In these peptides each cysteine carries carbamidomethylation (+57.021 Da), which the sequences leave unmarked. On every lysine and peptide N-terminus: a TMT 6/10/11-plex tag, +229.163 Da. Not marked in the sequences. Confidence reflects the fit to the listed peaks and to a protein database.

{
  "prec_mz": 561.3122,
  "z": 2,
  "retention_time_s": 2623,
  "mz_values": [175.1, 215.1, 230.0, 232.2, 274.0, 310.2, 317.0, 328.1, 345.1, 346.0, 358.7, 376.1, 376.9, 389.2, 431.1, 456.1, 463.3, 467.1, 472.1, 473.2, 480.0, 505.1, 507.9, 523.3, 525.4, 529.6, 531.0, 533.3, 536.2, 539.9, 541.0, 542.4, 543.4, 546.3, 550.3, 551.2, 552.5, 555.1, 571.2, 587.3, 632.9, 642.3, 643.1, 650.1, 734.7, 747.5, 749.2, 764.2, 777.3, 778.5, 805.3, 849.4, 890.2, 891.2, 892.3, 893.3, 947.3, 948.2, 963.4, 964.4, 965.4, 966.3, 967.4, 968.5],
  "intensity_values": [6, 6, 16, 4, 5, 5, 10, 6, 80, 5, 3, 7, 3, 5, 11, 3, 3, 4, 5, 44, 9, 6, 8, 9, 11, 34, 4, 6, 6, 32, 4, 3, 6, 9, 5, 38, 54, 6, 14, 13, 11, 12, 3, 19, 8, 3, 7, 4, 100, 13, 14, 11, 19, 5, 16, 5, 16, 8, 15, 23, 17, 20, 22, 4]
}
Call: SYAPELGR (0.80)
Fragment matches:
mz,ion
175.1,y1 +R
345.1,y3 +LG
571.2,y5 +PE
642.3,y6 +A
805.3,y7 +Y
317.0,b1 +S
551.2,b3 +YA
777.3,b5 +PE
947.3,b7 +LG
215.1,y2-NH3
328.1,y3-NH3
456.1,y4-H2O
523.3,a3
749.2,a5
552.5,precursor-H2O^2
778.5,b5 M+1
948.2,b7 M+1

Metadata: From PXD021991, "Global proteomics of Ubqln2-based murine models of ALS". Species in the dataset: Homo sapiens and Mus musculus. Sample details: material: hippocampus; tmt channels: Ubqln2 knockout and wild type littermates mixed; method: TMT10-plex SPS-MS3, Orbitrap Fusion; fraction: 12. Peptides were produced with trypsin as the protease. Fragmentation method: CID. Fragment tolerance: 0.5 m/z.